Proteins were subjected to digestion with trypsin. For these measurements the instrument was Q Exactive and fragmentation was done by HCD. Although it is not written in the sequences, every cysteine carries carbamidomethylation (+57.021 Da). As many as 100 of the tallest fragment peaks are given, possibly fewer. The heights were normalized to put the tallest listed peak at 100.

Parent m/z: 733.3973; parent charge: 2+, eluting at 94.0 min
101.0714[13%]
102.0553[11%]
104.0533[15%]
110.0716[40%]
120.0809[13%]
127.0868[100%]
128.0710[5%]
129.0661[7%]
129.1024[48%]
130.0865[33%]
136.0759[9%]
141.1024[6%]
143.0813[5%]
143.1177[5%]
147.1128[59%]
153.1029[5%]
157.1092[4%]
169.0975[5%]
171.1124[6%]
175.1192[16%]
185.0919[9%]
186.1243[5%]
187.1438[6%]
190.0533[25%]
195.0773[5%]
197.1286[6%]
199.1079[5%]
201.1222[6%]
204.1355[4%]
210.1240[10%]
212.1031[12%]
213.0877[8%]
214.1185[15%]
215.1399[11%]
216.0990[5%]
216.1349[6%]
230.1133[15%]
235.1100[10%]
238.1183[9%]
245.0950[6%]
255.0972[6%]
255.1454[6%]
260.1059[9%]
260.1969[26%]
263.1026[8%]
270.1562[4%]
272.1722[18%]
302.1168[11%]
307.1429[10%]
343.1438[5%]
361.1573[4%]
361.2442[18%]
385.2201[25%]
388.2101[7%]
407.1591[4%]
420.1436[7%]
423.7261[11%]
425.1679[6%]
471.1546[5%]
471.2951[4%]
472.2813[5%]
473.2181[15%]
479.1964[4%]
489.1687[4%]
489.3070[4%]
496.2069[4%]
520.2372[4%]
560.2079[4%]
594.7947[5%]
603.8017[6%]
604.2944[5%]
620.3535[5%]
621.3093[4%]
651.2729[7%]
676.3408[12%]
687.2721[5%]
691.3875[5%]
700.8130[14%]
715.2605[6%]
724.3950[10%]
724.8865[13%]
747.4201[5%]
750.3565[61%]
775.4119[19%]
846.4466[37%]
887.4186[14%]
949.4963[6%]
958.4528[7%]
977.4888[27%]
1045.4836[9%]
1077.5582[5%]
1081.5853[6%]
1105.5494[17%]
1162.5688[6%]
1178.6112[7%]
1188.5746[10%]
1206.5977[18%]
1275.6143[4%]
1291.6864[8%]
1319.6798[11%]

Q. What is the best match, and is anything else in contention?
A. RLDYQVAMQTLK, probability 99%

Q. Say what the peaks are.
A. 147.1128 y1+, 129.1024 y1-H2O+, 846.4466 b7+, 130.0865 y1-NH3+, 977.4888 b8+, 260.1969 y2+, 385.2201 b3+, 775.4119 b6+, 361.2442 y3+, 1206.5977 b10+, 1105.5494 b9+, 104.0533 imm. M, 101.0714 imm. Q, 724.8865 parent-NH3++, 676.3408 b5+, 1319.6798 b11+, 423.7261 b7++, 724.3950 parent-H2O++, 1188.5746 b10-H2O+, 136.0759 imm. Y, 1291.6864 y11-H2O+, 388.2101 b6++, 949.4963 a8+, 1081.5853 y9+, 603.8017 b10++, 691.3875 y6+, 594.7947 b10-H2O++, 343.1438 int(MQT-H2O), 747.4201 a6+, 620.3535 y5+, 472.2813 y4-NH3+, 1077.5582 a9+, 407.1591 int(DYQ), 361.1573 int(MQT), 520.2372 int(LDYQ), 489.3070 y4+, 471.2951 y4-H2O+

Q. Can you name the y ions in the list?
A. y1, y2, y3, y4, y5, y6 and y9.

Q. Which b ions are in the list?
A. b3, b5, b6, b7, b8, b9, b10 and b11.

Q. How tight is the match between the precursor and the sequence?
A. Error in ppm: +2.8 (calculated m/z 733.3952).